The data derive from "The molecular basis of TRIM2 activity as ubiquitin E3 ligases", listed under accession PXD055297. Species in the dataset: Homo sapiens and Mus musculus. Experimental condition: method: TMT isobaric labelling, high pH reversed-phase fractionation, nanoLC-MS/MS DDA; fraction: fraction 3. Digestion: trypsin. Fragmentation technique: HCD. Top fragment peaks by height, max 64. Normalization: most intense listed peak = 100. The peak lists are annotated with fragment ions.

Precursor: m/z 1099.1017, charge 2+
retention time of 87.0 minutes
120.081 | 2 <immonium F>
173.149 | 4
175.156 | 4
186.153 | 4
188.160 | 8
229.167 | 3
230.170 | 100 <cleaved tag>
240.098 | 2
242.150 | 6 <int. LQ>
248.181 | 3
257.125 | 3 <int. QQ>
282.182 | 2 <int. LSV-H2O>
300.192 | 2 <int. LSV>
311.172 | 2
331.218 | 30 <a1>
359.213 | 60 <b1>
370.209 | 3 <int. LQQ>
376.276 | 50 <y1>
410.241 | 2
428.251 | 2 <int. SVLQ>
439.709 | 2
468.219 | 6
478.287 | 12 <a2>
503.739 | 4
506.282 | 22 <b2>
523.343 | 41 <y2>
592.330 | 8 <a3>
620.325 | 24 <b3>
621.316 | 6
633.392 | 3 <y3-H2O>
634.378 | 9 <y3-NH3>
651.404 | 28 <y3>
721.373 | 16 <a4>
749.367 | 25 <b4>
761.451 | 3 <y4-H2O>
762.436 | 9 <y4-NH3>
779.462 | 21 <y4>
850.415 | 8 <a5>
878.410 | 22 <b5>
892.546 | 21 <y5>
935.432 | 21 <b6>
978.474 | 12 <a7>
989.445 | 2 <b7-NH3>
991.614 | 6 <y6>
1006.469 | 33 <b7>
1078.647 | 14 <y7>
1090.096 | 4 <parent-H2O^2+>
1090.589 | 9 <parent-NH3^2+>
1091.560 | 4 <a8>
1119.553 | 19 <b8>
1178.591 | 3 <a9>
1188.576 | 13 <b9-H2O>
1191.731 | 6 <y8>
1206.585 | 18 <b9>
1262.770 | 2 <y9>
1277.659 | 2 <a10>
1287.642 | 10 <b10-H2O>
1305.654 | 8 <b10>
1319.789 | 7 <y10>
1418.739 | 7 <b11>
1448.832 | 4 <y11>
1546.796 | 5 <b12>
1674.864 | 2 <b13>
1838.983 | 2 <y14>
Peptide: (tmt)-EFNEEGALSVLQQFK(tmt) (prob. 0.99)
Modified residues: a TMT 6/10/11-plex tag on the N-terminus and a TMT 6/10/11-plex tag on K15; Molecular formula: C94[13C]8H159N21[15N]2O30; Explained intensity: 94%; Cleavages seen: 14 of 14; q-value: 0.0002; Precursor neutral mass: 2196.189 Da; Residues the ladder does not order: none